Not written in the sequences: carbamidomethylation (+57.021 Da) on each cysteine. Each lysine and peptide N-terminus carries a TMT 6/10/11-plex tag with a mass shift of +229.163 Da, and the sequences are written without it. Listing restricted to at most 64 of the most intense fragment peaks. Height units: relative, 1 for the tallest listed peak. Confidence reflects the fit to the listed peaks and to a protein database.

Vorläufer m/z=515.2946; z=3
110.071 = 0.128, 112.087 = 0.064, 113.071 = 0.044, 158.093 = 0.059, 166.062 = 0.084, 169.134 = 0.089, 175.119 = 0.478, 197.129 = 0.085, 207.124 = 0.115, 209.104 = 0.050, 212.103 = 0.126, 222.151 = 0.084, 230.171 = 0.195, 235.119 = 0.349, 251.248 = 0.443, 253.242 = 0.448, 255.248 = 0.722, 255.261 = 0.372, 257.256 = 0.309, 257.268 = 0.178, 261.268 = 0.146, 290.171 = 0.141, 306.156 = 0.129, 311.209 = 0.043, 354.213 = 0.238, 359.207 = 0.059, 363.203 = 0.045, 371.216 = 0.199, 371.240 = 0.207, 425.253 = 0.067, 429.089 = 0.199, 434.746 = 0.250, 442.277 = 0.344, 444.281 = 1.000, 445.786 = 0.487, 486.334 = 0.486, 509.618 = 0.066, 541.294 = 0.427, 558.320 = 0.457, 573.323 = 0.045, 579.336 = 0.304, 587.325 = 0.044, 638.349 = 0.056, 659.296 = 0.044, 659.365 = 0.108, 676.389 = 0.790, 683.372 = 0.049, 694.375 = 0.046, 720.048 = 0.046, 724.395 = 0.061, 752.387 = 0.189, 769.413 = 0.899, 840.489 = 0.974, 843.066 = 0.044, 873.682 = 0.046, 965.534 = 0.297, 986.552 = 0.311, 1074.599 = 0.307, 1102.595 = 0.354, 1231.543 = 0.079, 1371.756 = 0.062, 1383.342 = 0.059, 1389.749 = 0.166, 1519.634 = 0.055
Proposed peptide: GRDPNVPHAPVR (confident, 99%)
Modified residues: only the fixed ones
Formula: C64[13C]4H111N22[15N]O18
Precursor mass error: +2.4 ppm
Matched intensity: 53%
Protein's organism: Cyprinodon variegatus
Stretches of unproven order: G1-R2, P4-N5, P10-V11
Annotated peaks:
immonium H: 110.071
immonium R-NH3: 112.087
y1-NH3+: 158.093
int(VP-CO): 169.134
y1+: 175.119
int(VP): 197.129
int(PH-CO): 207.124
int(HA): 209.104
int(PN): 212.103
b2++: 222.151
cleaved tag: 230.171
int(PH): 235.119
y5++: 290.171
int(PHA): 306.156
y3-NH3+: 354.213
y3+: 371.240
y4-NH3+: 425.253
b6++: 434.746
y4+: 442.277
p-NH3+++: 509.618
b3-NH3+: 541.294
b3+: 558.320
y5+: 579.336
b9++: 587.325
b4-NH3+: 638.349
y6-NH3+: 659.365
y6+: 676.389
b5-NH3+: 752.387
b5+: 769.413
b7+: 965.534
y9+: 986.552
a8+: 1074.599
b8+: 1102.595

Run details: Origin (species): Cyprinodon variegatus. Conditions of this sample: run type: fraction series; material: liver; sex: male; TMT mix: 5 ethinyl estradiol 100 ng/L pools and 5 solvent control (DMSO) pools; time: 7 days exposure. For digestion, trypsin was used. Instrument | LTQ Orbitrap Elite.